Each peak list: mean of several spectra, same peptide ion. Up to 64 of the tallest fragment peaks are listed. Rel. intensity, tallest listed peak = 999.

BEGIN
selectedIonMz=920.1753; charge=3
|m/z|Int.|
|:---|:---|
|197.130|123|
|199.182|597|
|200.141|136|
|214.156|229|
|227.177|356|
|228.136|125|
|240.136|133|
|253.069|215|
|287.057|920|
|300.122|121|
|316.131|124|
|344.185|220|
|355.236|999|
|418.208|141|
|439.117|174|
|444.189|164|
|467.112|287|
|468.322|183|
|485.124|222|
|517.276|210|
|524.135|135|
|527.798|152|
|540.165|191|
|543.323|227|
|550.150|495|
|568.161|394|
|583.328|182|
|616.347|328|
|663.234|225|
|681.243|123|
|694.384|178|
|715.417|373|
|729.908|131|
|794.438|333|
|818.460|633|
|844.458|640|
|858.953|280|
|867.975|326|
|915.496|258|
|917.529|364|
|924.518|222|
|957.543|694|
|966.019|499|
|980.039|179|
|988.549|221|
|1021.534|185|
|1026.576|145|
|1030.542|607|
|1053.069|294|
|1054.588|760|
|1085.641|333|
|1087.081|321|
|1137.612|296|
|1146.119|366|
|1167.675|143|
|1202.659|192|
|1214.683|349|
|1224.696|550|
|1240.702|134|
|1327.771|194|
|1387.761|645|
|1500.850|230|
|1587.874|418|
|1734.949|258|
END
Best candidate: LIQLWEQLFSIYGIHVGQMLLTR (high, 99%)
Mods: none; Explained intensity: 46%; Protein: Glutamate 5-kinase (proB, P0A7B5); Residues: 83-105; Protein's organism: Escherichia coli; Order taken from the database: G17-R23
Explained peaks:
818.460,y7
917.529,y8
1054.588,y9
527.798,y9++
1167.675,y10
1224.696,y11
1387.761,y12
694.384,y12++
1500.850,y13
1587.874,y14
794.438,y14++
1734.949,y15
867.975,y15++
924.518,y16++
988.549,y17++
1053.069,y18++
1146.119,y19++
1202.659,y20++
227.177,b2
355.236,b3
468.322,b4
616.347,y5-NH3
980.039,y17-NH3++
199.182,a2
316.131,internal WE
444.189,internal WEQ

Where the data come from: Species: Escherichia coli. MS2 fragmentation method: HCD.